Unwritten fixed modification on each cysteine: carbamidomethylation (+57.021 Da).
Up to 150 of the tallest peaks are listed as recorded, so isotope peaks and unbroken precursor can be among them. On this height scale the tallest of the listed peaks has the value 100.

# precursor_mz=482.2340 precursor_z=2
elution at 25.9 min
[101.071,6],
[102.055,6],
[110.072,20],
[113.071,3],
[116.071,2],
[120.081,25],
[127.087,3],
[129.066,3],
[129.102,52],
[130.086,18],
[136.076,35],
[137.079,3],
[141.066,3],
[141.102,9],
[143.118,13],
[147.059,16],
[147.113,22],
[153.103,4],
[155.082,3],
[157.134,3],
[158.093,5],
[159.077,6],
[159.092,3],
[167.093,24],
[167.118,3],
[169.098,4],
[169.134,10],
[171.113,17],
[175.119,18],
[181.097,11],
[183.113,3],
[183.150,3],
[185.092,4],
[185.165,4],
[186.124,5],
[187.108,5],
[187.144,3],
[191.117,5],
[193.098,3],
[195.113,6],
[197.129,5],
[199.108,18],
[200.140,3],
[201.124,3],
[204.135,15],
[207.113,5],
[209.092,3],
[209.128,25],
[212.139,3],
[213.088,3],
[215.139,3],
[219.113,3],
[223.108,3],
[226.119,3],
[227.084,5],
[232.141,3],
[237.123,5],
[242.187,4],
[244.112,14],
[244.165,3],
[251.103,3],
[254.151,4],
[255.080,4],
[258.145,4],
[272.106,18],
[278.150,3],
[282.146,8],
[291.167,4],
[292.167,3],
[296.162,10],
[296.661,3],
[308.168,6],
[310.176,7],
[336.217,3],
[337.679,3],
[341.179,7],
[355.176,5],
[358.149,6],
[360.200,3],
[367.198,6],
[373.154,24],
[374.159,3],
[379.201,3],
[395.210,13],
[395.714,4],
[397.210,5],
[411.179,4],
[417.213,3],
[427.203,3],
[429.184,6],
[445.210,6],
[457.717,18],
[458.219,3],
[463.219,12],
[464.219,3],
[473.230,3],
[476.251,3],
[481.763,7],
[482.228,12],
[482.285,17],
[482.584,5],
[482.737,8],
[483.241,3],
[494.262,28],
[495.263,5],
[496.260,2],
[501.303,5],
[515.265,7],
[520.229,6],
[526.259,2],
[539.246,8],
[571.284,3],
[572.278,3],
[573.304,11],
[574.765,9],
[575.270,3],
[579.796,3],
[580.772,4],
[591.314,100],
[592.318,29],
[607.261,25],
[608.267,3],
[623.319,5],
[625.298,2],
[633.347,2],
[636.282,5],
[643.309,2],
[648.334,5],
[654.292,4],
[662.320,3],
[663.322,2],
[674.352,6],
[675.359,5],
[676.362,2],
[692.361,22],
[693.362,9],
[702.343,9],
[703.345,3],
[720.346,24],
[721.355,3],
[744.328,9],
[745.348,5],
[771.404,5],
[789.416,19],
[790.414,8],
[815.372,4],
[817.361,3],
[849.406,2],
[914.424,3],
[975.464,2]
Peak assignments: 147.113 y1 +K, 310.176 y2 +Y, 397.210 y3 +S, 494.262 y4 +P, 591.314 y5 +P, 296.162 y5^2, 692.361 y6 +T, 789.416 y7 +P, 395.210 y7^2, 272.106 b2 +[+43.0058]-MP, 373.154 b3 +T, 654.292 b6 +PPS, 817.361 b7 +Y, 129.102 y1-H2O, 130.086 y1-NH3, 292.167 y2-H2O, 379.201 y3-H2O, 476.251 y4-H2O, 573.304 y5-H2O, 674.352 y6-H2O, 337.679 y6-H2O^2, 771.404 y7-H2O, 636.282 b6-H2O, 147.059 a1, 244.112 a2, 473.230 parent-H2O^2, 282.146 int(PPS), 445.210 int(PPSY), 643.309 int(PTPPSY), 136.076 imm. Y, 137.079 imm. Y isotope, 296.661 y5^2 isotope, 374.159 b3 isotope, 395.714 y7^2 isotope, 495.263 y4 isotope, 592.318 y5 isotope, 675.359 y6-H2O isotope, 676.362 y6-H2O 2nd isotope, 693.362 y6 isotope, 790.414 y7 isotope
Call: [+43.0058]-MPTPPSYK
Estimated confidence: 0.85
Formula: C43H66N10O13S | Precursor mass error: +0.3 ppm | Matched intensity: 44% | Bond coverage: 7 of 7 | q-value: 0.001 | Organism: Equus caballus

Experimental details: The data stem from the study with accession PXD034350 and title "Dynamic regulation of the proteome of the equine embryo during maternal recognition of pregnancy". Sample: Equus caballus. Proteins were subjected to digestion with trypsin. The spectra come from Q Exactive HF, and fragmentation was by HCD.